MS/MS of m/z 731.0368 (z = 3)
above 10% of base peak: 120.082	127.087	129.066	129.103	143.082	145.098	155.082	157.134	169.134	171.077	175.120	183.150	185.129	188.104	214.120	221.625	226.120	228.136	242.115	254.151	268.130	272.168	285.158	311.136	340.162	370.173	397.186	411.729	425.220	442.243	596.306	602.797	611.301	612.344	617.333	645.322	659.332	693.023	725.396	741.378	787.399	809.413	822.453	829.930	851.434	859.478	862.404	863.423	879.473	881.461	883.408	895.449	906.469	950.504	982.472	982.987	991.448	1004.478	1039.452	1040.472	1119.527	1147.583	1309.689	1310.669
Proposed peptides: {"ALSSMGATYSSYLAK[+43.0058]ADQKR": 0.30, "ALSSMGATYSSYLAKADQK[+43.0058]R": 0.05}
The fragments leave the site open.
Observed mass: 2190.089 Da
Fragment matches for the leading candidate:
a2 157.134
b2 185.129
y15^2 851.434
y1 175.120
y7 859.478
y13^2 787.399
y5 617.333
y11 1309.689
b3-18 254.151

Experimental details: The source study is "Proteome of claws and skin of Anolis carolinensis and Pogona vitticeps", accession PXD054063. Species listed for the study: Anolis carolinensis and Pogona vitticeps. The study tests whether genes linked to claws (hair keratin homologs and epidermal differentiation complex genes EDYM1 and EDCCs) are expressed as proteins in lizard claws. Claws or claw-bearing toes and skin of the green anole and bearded dragon were compared by shotgun proteomics. Conditions of this sample: material: back skin. Enzymatic digestion was performed using trypsin. Which instrument and fragmentation? Orbitrap Exploris 480 and HCD.